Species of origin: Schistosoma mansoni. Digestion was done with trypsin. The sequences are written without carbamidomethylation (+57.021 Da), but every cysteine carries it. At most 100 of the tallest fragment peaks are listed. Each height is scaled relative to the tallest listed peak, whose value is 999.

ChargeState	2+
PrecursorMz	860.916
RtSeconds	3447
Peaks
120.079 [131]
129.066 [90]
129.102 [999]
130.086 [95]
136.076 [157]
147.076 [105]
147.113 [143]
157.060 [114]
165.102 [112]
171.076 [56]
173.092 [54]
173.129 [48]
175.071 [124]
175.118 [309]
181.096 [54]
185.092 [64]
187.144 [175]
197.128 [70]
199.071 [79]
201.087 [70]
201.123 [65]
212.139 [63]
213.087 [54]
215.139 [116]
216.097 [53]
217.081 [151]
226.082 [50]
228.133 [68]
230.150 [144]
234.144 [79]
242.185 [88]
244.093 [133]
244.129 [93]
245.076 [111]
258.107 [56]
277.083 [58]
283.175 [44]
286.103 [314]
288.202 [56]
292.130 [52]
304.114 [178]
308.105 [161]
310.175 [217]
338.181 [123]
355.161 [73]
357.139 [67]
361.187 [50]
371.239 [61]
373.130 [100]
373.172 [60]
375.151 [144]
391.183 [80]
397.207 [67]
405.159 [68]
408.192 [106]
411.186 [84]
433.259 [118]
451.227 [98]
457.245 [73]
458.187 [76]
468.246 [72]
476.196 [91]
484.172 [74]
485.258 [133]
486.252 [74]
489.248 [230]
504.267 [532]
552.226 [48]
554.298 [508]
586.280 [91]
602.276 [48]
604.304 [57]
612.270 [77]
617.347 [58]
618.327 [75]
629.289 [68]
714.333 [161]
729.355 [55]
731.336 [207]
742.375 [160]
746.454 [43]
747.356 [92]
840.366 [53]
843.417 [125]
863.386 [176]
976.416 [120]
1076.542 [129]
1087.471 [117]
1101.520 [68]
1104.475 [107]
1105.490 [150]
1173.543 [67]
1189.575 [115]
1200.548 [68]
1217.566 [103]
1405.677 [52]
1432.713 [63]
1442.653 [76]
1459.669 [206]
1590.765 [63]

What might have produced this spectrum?
SSEATKQEDQIKDEL [99%]

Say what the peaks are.
147.08  a2
157.06  b2-H2O
175.07  b2
286.10  b3-H2O
304.11  b3
355.16  KDE-H2O internal
357.14  b4-H2O
373.17  KDE internal
375.15  b4
458.19  b5-H2O
476.20  b5
486.25  y4-H2O
504.27  y4
586.28  b6-H2O
604.30  b6
617.35  y5
714.33  b7-H2O
843.42  y7-NH3
976.42  b9
1087.47  b10-NH3
1104.48  b10
1189.58  a11
1200.55  b11-NH3
1217.57  b11
1442.65  b13-H2O

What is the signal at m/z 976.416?
m/z 976.416: b9, the first 9 residues (SSEATKQED), charge 1+.